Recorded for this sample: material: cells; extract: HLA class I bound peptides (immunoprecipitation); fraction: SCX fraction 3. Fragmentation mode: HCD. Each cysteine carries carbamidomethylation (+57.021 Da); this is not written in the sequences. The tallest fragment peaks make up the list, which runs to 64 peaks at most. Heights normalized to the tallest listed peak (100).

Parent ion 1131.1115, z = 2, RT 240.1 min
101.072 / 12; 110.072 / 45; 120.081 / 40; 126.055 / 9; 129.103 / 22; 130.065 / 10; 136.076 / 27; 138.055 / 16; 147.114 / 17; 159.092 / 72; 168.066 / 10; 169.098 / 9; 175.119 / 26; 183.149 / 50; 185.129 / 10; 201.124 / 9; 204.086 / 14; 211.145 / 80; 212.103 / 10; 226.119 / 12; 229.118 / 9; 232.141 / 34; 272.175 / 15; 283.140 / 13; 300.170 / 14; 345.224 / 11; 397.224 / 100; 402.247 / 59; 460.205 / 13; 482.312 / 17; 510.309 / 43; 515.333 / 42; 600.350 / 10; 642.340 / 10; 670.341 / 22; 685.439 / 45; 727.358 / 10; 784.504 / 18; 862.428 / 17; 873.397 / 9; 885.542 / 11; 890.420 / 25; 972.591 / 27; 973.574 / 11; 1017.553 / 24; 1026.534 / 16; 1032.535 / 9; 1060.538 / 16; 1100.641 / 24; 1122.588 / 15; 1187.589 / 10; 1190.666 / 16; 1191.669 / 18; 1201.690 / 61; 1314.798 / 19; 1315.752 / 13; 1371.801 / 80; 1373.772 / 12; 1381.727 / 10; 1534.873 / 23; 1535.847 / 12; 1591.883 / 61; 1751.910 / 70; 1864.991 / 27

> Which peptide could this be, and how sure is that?
  PLWLCGYGLTQSTVGIIGLGR, probability 99%

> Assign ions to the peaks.
101.072 [Q immonium], 136.076 [Y immonium], 159.092 [W immonium], 175.119 [y1], 183.149 [a2], 201.124 [internal TV], 211.145 [b2], 232.141 [y2], 272.175 [internal LW-CO], 300.170 [internal LW], 345.224 [y3], 397.224 [b3], 402.247 [y4], 460.205 [internal WLC], 482.312 [a4], 510.309 [b4], 515.333 [y5], 642.340 [a5], 670.341 [b5], 685.439 [y7], 727.358 [b6], 784.504 [y8], 862.428 [a7], 885.542 [y9], 890.420 [b7], 972.591 [y10], 1032.535 [a9], 1060.538 [b9], 1100.641 [y11], 1122.588 [precursor-NH3++], 1201.690 [y12], 1314.798 [y13], 1371.801 [y14], 1534.873 [y15], 1591.883 [y16], 1751.910 [y17], 1864.991 [y18]